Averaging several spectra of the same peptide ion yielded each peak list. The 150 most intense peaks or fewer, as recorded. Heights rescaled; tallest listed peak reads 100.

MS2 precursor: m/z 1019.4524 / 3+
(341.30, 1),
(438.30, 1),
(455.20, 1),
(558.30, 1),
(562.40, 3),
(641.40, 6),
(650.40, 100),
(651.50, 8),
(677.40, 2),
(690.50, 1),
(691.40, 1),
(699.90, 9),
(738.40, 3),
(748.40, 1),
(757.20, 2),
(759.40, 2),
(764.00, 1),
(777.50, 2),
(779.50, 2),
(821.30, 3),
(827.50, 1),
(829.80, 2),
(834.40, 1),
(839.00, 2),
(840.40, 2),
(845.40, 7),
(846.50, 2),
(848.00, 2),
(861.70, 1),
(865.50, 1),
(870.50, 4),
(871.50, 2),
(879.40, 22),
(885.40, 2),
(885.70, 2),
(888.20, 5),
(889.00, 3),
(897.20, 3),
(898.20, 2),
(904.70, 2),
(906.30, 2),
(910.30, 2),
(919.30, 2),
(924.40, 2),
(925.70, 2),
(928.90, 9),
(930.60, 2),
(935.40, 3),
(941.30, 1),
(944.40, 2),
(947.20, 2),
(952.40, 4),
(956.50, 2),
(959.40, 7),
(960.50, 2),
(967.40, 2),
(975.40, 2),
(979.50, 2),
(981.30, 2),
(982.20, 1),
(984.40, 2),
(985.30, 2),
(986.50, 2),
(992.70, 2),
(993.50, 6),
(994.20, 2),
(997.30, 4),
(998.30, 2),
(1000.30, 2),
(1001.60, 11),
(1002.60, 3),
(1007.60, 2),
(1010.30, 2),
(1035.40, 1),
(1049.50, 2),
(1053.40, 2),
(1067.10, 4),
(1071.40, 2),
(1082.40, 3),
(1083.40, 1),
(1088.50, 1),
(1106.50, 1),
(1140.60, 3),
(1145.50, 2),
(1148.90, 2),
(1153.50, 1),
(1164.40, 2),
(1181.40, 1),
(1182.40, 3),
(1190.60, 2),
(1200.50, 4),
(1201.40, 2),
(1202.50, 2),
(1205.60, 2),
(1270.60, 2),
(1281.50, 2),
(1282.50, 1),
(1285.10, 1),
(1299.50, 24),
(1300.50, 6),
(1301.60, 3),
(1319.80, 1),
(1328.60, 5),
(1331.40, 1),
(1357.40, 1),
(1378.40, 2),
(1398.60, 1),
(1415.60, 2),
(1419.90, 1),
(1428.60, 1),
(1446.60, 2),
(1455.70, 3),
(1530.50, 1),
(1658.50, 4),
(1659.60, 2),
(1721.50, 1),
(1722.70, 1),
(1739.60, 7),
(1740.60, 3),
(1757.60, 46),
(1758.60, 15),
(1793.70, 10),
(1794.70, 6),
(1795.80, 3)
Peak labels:
- y(8), 845.40
- y(9), 959.40
- y(13), 1299.50
- y(13)^2+, 650.40
- y(14)^2+, 699.90
- y(18)^2+, 928.90
- y(19)^2+, 993.50
- y(20)^2+, 1067.10
- y(21)^2+, 1140.60
- y(24)^2+, 1328.60
- b(10), 1200.50
- b(14), 1658.50
- b(14)^2+, 829.80
- b(15), 1757.60
- b(15)^2+, 879.40
- b(22)^2+, 1190.60
- b(27)^2+, 1455.70
- b(10)-18, 1182.40
- b(15)-18^2+, 870.50
- y(8) iso1, 846.50
- y(9) iso1, 960.50
- b(10) iso1, 1201.40
- y(13) iso1, 1300.50
- b(14) iso1, 1659.60
- b(15) iso1, 1758.60
Suggested sequence: TVTVSC(cam)EFFESQDQVPGGENPADTQDAK
Confidence in the match: secure, 99%
Chemical formula: C128H194N34O51S
Monoisotopic mass: 3055.3353 Da
Matched intensity: 57%
Bonds covered: 11 of 27
Organism: Rattus norvegicus

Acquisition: This sample is of Rattus norvegicus origin. MS2 fragmentation method: CID. MS2 resolution: low (0.5 m/z tolerance).